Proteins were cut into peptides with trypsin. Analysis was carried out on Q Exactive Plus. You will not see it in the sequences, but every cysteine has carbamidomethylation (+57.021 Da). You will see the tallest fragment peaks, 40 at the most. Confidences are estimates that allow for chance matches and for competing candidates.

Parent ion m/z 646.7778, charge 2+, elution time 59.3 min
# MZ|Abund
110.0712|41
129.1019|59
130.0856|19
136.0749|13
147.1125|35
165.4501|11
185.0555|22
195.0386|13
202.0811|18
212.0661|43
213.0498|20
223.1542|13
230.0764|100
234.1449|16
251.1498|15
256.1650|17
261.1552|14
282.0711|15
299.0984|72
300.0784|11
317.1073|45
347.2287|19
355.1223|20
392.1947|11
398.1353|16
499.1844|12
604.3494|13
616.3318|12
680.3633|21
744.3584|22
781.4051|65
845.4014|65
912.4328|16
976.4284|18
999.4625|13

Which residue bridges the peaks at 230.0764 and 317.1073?
The spacing comes out at 87.0309. That corresponds to serine (S), residue mass 87.0320.

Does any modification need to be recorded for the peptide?
Yes. On the peptide: oxidation on M8.

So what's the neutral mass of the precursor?
The expression (m/z − 1.00728) × 2 evaluates to 1291.541 Da.

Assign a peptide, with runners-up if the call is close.
DNSMTSYM[Oxidation]LSK
P(correct): 0.99

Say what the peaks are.
230.0764: b2 | 299.0984: b3-18 | 781.4051: y7-64 | 845.4014: y7 | 129.1019: y1-18 | 317.1073: b3 | 212.0661: b2-18 | 147.1125: y1 | 744.3584: y6 | 680.3633: y6-64 | 213.0498: b2-17 | 347.2287: y3 | 130.0856: y1-17 | 202.0811: a2 | 234.1449: y2 | 398.1353: int SYM[Oxidation] | 136.0749: Y immonium | 499.1844: int TSYM[Oxidation] | 300.0784: b3-17

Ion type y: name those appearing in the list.
y1, y2, y3, y6 and y7.

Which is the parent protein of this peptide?
Heat shock protein 90, putative (PBANKA_0805700, A0A509ANB9), residues 615 to 625.

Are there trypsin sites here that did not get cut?
No, none.